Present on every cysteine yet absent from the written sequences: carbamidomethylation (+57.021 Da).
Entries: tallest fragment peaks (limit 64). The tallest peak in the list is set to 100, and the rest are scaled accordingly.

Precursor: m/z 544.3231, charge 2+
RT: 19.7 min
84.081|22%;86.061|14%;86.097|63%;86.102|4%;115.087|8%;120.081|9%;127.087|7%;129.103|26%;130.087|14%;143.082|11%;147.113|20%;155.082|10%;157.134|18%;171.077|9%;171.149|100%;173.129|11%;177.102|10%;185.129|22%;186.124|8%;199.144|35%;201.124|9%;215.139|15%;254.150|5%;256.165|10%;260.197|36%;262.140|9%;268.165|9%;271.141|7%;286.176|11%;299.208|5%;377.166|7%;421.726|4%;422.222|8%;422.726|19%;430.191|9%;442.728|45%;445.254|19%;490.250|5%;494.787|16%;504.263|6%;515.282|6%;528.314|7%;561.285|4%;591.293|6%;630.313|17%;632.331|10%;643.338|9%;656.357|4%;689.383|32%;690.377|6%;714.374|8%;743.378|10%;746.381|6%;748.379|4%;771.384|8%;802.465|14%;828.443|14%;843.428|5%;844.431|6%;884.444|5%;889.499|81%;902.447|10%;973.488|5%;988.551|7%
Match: VVSLGKEDLK (confidence 0.99)
Mods: none; Theoretical neutral mass: 1086.6285 Da; Precursor error: +2.9 ppm; Explained intensity: 58%; Backbone bonds with an ion: 7 of 9; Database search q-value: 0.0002; Protein match: PTS system mannose-specific EIIAB component (ANACAC_03618, B0MJ13); Residues: 282-291; Organism: Anaerostipes caccae; Stretches of unproven order: G5-K6, E7-D8
Ion assignments:
Imm-K-NH3: 84.081
Imm-L/I: 86.097
y1-H2O: 129.103
y1-NH3: 130.087
y1: 147.113
a2: 171.149
int SL-CO: 173.129
int GK: 186.124
b2: 199.144
int SL: 201.124
y2: 260.197
b3-H2O: 268.165
b3: 286.176
int LGK: 299.208
int GKED: 430.191
y8^2: 445.254
y9^2: 494.787
y4: 504.263
y6: 689.383
y7: 802.465
b8: 828.443
y8: 889.499

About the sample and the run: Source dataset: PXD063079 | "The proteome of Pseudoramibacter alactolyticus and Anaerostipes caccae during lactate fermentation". Species listed for the study: Anaerostipes caccae and Pseudoramibacter alactolyticus. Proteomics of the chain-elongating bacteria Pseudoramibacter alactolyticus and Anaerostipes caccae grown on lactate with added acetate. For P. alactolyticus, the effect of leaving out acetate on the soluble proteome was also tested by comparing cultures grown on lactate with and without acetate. Digest: trypsin. Precursors were fragmented using HCD; instrument: Q Exactive.